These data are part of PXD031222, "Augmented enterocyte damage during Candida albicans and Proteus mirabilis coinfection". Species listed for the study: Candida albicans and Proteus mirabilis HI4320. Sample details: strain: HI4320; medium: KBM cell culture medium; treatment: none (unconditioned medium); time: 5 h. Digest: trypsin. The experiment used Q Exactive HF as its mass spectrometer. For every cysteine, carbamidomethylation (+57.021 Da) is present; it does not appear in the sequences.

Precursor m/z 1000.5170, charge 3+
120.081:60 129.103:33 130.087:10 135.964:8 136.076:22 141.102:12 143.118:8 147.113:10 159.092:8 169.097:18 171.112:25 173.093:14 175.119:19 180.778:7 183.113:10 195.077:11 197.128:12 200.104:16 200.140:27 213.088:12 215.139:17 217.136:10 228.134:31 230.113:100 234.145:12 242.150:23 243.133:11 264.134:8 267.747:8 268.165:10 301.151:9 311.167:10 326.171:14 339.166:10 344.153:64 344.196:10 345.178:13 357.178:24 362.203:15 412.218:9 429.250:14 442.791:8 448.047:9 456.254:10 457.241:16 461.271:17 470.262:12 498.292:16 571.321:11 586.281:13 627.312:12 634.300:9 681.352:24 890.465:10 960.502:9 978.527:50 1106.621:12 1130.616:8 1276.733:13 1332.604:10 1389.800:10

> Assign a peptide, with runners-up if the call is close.
- TQNIELTAQYDFADLGIKPSLGYVQSK: 99%

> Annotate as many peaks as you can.
b2 at 230.113; b3 at 344.153; immonium F at 120.081; y9 at 978.527; y1-H2O at 129.103; NI internal at 228.134; NI-CO internal at 200.140; LG internal at 171.112; NIE internal at 357.178; y6 at 681.352; immonium Y at 136.076; LT internal at 215.139; y4 at 461.271; b4 at 457.241; AQ internal at 200.104; y3 at 362.203; y3-NH3 2+ at 173.093; y3-NH3 at 345.178; y12 at 1276.733; b5 at 586.281; y10 at 1106.621; b2-NH3 at 213.088; y2 at 234.145; NIEL internal at 470.262; LT-H2O internal at 197.128; IE internal at 243.133; y1-NH3 at 130.087; NIE-H2O internal at 339.166; y13 at 1389.800; y1 at 147.113; y3-H2O at 344.196; TAQ internal at 301.151; y9-H2O at 960.502; LG-CO internal at 143.118

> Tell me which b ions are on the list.
b2, b3, b4 and b5.

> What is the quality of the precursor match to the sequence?
The calculated m/z equals 1000.5169; accordingly, the error equals +0.1 ppm.

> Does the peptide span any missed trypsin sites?
No site was missed.